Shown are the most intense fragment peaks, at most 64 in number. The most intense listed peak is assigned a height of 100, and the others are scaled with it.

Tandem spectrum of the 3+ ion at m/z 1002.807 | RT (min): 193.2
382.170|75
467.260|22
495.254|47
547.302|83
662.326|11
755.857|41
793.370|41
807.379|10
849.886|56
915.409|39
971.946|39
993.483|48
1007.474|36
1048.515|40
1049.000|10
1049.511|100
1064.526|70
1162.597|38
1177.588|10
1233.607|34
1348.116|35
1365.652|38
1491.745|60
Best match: GAALSAAGMDRVTGDHMGMLATVMN[Deamidated]GLAMR
Estimated probability: 90%
Alternative assignments: none
Mods: deamidation on N25; Formula: C122H208N38O40S5; Monoisotopic mass: 3005.4014 Da; Bonds covered: 9 of 29; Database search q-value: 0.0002; Organism: Pseudomonas putida; Neutral mass: 3005.399 Da
Peaks accounted for:
382.170|75 [unknown]
467.260|22 [unknown]
495.254|47 [unknown]
547.302|83 [y5+]
662.326|11 [y6+]
755.857|41 [b16++]
793.370|41 [y7+]
807.379|10 [unknown]
849.886|56 [b18++]
915.409|39 [b19++]
971.946|39 [b20++]
993.483|48 [y9+]
1007.474|36 [b21++]
1048.515|40 [unknown]
1049.000|10 [b22-H2O++]
1049.511|100 [unknown]
1064.526|70 [y10+]
1162.597|38 [unknown]
1177.588|10 [y11+]
1233.607|34 [unknown]
1348.116|35 [unknown]
1365.652|38 [y13+]
1491.745|60 [unknown]

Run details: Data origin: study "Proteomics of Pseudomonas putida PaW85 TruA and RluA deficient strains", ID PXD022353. The biological source of the sample is Pseudomonas putida KT2440. Peptides were produced with trypsin as the protease. Instrument used: LTQ Orbitrap XL.